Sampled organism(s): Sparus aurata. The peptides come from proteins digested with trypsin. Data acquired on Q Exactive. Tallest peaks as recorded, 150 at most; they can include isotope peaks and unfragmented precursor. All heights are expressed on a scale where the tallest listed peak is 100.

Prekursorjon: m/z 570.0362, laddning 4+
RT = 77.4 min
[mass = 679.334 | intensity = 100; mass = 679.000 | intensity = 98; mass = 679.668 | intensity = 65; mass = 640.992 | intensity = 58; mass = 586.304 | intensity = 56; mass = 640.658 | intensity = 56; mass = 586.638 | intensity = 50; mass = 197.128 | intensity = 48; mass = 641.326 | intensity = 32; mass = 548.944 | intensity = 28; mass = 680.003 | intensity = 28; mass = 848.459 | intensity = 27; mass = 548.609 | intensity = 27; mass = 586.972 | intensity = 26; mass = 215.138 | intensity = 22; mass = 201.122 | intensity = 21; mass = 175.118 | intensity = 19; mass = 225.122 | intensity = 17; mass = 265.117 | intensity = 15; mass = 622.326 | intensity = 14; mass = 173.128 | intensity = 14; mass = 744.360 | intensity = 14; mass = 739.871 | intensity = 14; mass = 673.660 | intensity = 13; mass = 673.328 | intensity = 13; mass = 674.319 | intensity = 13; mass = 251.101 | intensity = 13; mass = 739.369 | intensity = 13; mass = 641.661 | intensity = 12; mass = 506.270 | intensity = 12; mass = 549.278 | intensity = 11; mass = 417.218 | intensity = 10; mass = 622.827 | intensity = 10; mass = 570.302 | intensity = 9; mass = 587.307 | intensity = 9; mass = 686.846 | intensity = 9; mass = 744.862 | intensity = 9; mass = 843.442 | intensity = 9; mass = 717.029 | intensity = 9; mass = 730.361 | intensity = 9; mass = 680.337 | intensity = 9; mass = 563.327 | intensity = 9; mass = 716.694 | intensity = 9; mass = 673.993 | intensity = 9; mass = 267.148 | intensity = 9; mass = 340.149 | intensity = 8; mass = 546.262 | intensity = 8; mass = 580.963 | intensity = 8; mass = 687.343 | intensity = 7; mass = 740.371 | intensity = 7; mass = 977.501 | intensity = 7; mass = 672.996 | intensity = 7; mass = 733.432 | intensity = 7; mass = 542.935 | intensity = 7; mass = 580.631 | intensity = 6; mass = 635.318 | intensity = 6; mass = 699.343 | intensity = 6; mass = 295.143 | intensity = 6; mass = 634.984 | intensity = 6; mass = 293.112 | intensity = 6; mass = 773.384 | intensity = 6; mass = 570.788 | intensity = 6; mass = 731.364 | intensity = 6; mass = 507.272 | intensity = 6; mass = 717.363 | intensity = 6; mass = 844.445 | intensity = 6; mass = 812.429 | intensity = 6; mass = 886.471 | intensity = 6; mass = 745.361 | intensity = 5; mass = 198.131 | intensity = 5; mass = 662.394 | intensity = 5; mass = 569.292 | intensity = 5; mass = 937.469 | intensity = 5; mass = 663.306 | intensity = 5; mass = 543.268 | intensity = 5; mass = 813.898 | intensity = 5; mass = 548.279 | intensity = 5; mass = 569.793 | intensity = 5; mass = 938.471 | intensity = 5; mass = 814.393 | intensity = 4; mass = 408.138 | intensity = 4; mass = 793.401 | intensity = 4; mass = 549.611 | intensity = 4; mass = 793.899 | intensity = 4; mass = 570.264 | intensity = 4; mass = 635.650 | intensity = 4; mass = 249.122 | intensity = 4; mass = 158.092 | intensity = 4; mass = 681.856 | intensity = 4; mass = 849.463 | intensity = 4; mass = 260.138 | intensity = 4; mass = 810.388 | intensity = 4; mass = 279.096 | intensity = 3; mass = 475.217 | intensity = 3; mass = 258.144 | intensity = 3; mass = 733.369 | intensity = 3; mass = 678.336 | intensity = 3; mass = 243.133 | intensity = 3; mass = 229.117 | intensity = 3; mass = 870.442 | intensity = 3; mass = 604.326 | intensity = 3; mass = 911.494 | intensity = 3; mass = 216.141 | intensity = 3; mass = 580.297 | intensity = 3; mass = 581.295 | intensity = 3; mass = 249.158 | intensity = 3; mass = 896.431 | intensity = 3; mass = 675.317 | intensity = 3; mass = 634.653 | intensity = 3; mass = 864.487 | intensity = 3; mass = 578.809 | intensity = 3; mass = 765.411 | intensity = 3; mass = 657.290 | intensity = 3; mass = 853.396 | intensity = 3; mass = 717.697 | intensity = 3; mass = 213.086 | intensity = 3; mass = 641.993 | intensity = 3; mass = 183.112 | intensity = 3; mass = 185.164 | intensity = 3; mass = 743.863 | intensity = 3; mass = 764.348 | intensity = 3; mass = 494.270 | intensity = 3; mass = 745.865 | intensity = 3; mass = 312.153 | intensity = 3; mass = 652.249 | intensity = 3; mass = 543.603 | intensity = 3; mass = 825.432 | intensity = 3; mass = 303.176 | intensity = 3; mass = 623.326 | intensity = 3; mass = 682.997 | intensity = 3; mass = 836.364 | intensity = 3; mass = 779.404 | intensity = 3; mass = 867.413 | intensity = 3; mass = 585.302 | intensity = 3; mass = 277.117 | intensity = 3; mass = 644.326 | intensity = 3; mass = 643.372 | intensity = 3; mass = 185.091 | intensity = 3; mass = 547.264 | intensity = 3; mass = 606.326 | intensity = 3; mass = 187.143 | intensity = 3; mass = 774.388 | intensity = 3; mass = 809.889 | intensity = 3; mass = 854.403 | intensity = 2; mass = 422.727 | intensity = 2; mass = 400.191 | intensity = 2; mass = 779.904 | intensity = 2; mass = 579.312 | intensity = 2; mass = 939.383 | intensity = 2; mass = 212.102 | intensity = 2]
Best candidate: ELDYIRDESNRLVQENQR
Match confidence: 0.99
Molecular formula: C94H153N31O35 | Bonds covered: 16 of 17 | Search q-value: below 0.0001 | Protein: Periplakin (PPL, A0A671V0I1) | Protein positions: 1559-1576 | Organism: Sparus aurata | Neutral mass: 2276.116 Da
Peak identities: 158.092 is y1-NH3, 175.118 is y1, 201.122 is internal-LD-CO, 215.138 is a2, 216.141 is a2 iso1, 225.122 is b2-H2O, 229.117 is internal-LD, 243.133 is b2, 251.101 is internal-DY-CO, 279.096 is internal-DY, 303.176 is y2, 340.149 is b3-H2O, 400.191 is y3-NH3, 417.218 is y3, 546.262 is y4, 547.264 is y4 iso1, 548.279 is internal-DYIR, 548.609 is y13 3+, 548.944 is y13 3+ iso1, 549.278 is y13 3+ iso2, 549.611 is y13 3+ iso3, 578.809 is y9 2+, 579.312 is y9 2+ iso1, 586.304 is y14 3+, 586.638 is y14 3+ iso1, 586.972 is y14 3+ iso2, 587.307 is y14 3+ iso3, 622.326 is y10 2+, 622.827 is y10 2+ iso1, 623.326 is y10 2+ iso2, 640.658 is y15 3+, 640.992 is y15 3+ iso1, 641.326 is y15 3+ iso2, 641.661 is y15 3+ iso3, 657.290 is y5-NH3, 674.319 is y5, 675.317 is y5 iso1, 678.336 is y11-NH3 2+, 679.000 is y16 3+, 679.334 is y16 3+ iso1, 679.668 is y16 3+ iso2, 680.003 is y16 3+ iso3, 686.846 is y11 2+, 687.343 is y11 2+ iso1, 716.694 is y17 3+, 717.029 is y17 3+ iso1, 717.363 is y17 3+ iso2, 717.697 is y17 3+ iso3, 743.863 is b12-H2O 2+, 744.360 is y12 2+, 744.862 is y12 2+ iso1, 745.361 is y12 2+ iso2, 745.865 is y12 2+ iso3, 773.384 is y6, 774.388 is y6 iso1, 793.401 is b13-H2O 2+, 793.899 is b13-H2O 2+ iso1, 813.898 is y13-NH3 2+, 814.393 is y13-NH3 2+ iso1, 870.442 is y14-NH3 2+, 886.471 is y7